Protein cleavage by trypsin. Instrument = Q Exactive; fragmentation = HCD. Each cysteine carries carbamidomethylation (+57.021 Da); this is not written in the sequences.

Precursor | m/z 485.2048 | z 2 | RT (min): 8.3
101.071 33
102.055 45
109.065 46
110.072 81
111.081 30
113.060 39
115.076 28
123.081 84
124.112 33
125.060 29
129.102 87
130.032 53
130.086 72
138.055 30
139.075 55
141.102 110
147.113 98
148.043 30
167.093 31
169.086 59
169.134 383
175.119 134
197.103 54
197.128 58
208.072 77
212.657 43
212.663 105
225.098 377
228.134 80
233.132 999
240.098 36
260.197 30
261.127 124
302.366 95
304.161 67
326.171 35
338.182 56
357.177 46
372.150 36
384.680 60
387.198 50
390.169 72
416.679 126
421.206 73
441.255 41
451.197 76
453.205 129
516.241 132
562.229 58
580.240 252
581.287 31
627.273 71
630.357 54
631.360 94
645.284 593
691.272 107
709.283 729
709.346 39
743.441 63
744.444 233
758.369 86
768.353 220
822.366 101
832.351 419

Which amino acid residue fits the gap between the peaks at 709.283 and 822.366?
Measured gap 113.083 versus residue mass 113.084: a match to leucine or isoleucine (L/I).

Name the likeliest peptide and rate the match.
1. M(ox)IEEM(ox)ER (confidence 99%)

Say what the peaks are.
immonium E (102.055); y1 (175.119); b2-64 (197.128); a2 (233.132); b2 (261.127); y2 (304.161); b3-64 (326.171); y3-64 (387.198); b3 (390.169); y3 (451.197); precursor-64^2 (453.205); y4-64 (516.241); y4-18 (562.229); y4 (580.240); y5-64 (645.284); y5-18 (691.272); y5 (709.283); y6-64 (758.369); y6 (822.366)

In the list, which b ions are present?
b2 and b3.

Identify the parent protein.
DNA translocase FtsK (JBJ86_14875, A0A129WBF9), residues 766 to 772 (shared; other genes: 4).